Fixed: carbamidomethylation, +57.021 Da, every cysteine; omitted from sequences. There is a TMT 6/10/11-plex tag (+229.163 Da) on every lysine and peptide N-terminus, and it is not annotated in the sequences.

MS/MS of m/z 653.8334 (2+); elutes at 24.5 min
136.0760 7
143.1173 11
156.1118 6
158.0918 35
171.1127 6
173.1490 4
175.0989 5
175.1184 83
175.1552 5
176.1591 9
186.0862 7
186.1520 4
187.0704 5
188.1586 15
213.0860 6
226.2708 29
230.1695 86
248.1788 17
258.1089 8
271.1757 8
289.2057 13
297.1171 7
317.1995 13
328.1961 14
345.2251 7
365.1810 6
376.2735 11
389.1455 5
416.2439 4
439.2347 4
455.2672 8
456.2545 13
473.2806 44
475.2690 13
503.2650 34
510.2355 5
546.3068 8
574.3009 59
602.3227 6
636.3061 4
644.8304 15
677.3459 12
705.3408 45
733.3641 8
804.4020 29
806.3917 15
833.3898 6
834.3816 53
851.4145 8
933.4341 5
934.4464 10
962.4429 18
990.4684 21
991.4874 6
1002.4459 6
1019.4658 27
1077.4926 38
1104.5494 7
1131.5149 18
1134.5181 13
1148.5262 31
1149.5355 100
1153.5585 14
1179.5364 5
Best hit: SGEAMEQGLR - 99%
Modified residues: only the fixed ones | Molecular formula: C50[13C]4H92N15[15N]O19S | Monoisotopic mass: 1305.6550 Da | Share of listed intensity explained: 65% | Bond coverage: 9 of 9 | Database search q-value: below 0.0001 | Residues the ladder does not order: none
Assigned peaks:
143.1173,int. GL-CO
158.0918,y(1)-NH3
171.1127,int. GL
175.1184,y(1)
186.0862,int. QG
187.0704,int. GE
230.1695,whole tag
258.1089,int. EQ
271.1757,y(2)-NH3
289.2057,a(1)
317.1995,b(1)
328.1961,y(3)-NH3
345.2251,y(3)
389.1455,int. MEQ
456.2545,y(4)-NH3
473.2806,y(4)
475.2690,a(3)
503.2650,b(3)
546.3068,a(4)
574.3009,b(4)
602.3227,y(5)
644.8304,parent-H2O^2
677.3459,a(5)
705.3408,b(5)
733.3641,y(6)
804.4020,y(7)
806.3917,a(6)
834.3816,b(6)
933.4341,y(8)
934.4464,a(7)
962.4429,b(7)
990.4684,y(9)
1002.4459,b(8)-NH3
1019.4658,b(8)

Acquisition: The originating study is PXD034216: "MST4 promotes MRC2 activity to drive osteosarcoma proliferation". The analysed material came from Homo sapiens. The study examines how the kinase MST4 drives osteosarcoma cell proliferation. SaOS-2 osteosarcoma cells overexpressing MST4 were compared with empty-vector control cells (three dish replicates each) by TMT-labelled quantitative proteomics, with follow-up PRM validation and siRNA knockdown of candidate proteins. Sample details: strain: SaOS-2; material: osteosarcoma cells; tmt mix: MST4 overexpression and empty vector control, three replicates each. Cleaved with trypsin. Fragmentation was carried out by HCD, with Orbitrap Fusion as the instrument.